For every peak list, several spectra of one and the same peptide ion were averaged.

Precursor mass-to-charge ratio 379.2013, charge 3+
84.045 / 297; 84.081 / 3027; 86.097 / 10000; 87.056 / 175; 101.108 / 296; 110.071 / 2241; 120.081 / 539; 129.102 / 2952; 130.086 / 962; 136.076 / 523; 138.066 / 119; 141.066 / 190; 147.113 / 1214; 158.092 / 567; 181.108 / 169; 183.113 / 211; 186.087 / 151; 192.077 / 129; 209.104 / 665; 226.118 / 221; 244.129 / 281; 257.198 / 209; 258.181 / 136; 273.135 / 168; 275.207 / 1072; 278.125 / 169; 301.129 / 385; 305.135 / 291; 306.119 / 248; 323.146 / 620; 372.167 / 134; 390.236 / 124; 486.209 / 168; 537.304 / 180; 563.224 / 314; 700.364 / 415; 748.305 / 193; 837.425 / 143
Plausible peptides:
* INAHYFDKK - 0.99
Modified residues: none
Intensity explained: 93%
From protein: N-acetylneuraminate epimerase (nanM, P39371)
Position in protein: 171-179
Protein's organism: Escherichia coli
Order not fixed by the main ion series: I1-A3
Fragment matches: {"K-NH3 immonium": 84.08, "L/I immonium": 86.10, "N immonium": 87.06, "K immonium": 101.11, "H immonium": 110.07, "F immonium": 120.08, "y1-H2O": 129.10, "y1-NH3": 130.09, "Y immonium": 136.08, "y1": 147.11, "int. NA-CO": 158.09, "int. AH-CO": 181.11, "int. NA": 186.09, "int. AH": 209.10, "int. DK": 244.13, "y2-H2O": 257.20, "y2-NH3": 258.18, "int. HY-CO": 273.14, "y2": 275.21, "int. HY": 301.13, "int. NAH": 323.15, "int. AHY": 372.17, "y3": 390.24, "int. NAHY": 486.21, "y4": 537.30, "int. HYFD": 563.22, "y5": 700.36, "y6": 837.43}

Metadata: Sample organism: Escherichia coli. Fragmentation method: HCD.